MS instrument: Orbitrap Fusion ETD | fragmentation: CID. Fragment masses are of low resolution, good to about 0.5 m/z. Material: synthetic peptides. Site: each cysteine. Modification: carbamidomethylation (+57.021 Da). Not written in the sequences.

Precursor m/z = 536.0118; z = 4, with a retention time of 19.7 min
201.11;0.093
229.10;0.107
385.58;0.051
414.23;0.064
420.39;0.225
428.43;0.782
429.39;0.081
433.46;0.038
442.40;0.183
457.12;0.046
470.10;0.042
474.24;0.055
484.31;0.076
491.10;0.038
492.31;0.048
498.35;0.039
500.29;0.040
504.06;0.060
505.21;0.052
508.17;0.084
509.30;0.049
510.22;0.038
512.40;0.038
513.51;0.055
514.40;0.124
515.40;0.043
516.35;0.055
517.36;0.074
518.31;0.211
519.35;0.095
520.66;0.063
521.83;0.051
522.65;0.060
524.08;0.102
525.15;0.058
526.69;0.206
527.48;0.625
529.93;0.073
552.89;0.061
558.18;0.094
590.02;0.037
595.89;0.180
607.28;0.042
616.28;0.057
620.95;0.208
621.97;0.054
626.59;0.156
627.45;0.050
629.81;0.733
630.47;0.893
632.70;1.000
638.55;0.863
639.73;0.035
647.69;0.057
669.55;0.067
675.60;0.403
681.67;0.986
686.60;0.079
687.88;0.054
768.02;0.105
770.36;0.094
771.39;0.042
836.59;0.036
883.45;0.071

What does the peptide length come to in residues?
Number of residues: 18.

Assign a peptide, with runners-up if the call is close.
1. VEQLHYIPGHHTCYTASK, secure

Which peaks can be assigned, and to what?
552.89 is y9(2+); 629.81 is y11(2+) +PG; 420.39 is y11(3+); 768.02 is y13(2+) +YI; 836.59 is y14(2+) +H; 558.18 is y14(3+); 595.89 is y15(3+) +L; 638.55 is y16(3+) +Q; 681.67 is y17(3+) +E; 229.10 is b2 +VE; 607.28 is b5 +QLH; 770.36 is b6 +Y; 883.45 is b7 +I; 442.40 is b7(2+); 620.95 is y11-H2O(2+); 201.11 is a2; 771.39 is b6 13C

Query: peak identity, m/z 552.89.
The ion y9(2+) accounts for m/z 552.89: the last 9 residues (HHTCYTASK), charge 2+.

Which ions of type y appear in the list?
y9, y11, y13, y14, y15, y16 and y17.

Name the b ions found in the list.
b2, b5, b6 and b7.